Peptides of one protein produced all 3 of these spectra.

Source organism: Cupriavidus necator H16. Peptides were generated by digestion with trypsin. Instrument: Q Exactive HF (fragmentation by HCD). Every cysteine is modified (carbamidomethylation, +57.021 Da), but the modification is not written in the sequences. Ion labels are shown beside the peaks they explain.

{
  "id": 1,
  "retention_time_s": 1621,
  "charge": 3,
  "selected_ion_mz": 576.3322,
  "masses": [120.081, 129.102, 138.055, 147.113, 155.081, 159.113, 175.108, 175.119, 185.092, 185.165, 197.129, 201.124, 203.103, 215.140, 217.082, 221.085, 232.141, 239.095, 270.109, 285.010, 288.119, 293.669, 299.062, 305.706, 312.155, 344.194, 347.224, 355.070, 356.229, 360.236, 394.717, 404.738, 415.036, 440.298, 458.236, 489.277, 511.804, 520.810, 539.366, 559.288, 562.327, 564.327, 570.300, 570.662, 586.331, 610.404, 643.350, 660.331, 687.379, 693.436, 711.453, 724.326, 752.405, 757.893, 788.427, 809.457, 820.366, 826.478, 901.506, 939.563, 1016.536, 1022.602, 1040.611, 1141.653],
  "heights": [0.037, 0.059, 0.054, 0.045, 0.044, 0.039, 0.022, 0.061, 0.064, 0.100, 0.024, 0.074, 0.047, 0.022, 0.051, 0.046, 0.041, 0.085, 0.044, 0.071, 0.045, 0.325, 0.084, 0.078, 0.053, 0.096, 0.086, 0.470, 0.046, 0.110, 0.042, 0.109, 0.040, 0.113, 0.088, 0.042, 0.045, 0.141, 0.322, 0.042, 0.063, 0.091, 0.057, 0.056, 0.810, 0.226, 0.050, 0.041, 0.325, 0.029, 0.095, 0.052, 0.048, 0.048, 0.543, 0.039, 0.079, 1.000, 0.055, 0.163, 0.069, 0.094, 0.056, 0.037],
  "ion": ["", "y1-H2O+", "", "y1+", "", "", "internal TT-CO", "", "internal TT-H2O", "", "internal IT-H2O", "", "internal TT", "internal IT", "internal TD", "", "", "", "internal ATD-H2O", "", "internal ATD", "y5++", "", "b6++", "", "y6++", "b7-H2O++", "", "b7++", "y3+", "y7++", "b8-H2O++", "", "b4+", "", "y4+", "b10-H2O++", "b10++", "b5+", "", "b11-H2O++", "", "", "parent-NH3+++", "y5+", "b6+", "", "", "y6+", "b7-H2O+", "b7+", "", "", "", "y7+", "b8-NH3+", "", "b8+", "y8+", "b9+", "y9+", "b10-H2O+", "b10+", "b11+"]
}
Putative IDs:
1. RVIAVATDITTPEGRK	0.99

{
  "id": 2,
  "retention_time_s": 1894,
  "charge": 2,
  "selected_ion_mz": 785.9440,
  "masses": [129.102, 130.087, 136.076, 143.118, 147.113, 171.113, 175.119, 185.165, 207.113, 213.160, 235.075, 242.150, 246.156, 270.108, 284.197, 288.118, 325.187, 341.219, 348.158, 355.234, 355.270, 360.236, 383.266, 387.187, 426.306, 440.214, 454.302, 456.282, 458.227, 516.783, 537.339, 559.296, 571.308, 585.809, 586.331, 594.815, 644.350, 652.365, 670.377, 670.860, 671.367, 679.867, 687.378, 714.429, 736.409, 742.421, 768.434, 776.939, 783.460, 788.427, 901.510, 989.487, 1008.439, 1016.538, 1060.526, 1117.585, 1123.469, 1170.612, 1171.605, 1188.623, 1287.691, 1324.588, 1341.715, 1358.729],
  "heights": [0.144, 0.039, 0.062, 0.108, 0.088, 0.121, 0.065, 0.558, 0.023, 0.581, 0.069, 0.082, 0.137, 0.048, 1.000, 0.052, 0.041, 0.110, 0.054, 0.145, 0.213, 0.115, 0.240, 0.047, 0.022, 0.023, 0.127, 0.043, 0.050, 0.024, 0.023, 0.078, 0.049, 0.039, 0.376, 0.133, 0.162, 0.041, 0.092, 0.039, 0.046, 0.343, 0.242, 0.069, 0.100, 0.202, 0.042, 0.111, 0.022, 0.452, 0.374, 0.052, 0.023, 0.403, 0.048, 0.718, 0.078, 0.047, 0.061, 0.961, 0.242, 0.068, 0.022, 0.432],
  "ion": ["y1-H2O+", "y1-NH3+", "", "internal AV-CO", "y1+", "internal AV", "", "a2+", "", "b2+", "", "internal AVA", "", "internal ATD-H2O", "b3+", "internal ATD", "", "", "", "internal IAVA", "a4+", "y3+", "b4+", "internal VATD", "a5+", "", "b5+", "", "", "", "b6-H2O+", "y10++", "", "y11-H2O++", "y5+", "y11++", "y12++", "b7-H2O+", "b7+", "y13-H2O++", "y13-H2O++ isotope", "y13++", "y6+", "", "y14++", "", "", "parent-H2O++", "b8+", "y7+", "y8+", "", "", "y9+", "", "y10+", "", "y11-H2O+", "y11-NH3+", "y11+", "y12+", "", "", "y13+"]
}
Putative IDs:
1. VIAVATDITTPEGRK	0.99

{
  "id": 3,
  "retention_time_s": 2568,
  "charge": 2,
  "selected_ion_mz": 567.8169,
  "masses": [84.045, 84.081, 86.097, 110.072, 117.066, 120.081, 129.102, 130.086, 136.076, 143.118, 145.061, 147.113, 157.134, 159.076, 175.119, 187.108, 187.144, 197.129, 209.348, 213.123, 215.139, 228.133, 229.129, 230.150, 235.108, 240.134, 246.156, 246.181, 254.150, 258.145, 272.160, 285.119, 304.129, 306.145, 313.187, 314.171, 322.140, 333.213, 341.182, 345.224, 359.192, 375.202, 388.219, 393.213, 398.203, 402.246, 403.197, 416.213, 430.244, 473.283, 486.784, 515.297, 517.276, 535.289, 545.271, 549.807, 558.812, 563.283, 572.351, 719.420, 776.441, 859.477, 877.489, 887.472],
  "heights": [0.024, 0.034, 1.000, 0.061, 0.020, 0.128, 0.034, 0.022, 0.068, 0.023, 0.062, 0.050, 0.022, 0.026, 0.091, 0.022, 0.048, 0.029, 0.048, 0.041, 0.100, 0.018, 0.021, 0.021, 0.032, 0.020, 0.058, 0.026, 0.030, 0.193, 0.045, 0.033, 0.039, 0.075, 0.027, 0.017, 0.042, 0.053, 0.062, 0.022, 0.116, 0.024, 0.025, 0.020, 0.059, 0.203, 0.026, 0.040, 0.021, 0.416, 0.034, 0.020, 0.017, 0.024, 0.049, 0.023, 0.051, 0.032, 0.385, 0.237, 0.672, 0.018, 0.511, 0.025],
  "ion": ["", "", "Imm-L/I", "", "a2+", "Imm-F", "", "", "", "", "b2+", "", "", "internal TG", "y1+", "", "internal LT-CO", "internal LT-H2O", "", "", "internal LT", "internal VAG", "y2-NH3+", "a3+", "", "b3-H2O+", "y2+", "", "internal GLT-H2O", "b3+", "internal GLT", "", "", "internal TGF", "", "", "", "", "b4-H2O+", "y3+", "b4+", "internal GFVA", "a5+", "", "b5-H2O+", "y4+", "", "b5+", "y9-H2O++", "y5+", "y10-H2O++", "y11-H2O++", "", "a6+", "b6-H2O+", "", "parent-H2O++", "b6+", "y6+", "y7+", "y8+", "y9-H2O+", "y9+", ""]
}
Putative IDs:
1. SGLTGFVAGVAR	0.99

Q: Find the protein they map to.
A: Dehydrogenase with different specificities (Related to short-chain alcohol dehydrogenases) (H16_A0931, Q0KD44).

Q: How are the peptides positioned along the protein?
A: RVIAVATDITTPEGRK (58-73), VIAVATDITTPEGRK (59-73), SGLTGFVAGVAR (161-172).

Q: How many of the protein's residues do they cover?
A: Of 262 residues, they cover 28 (11%).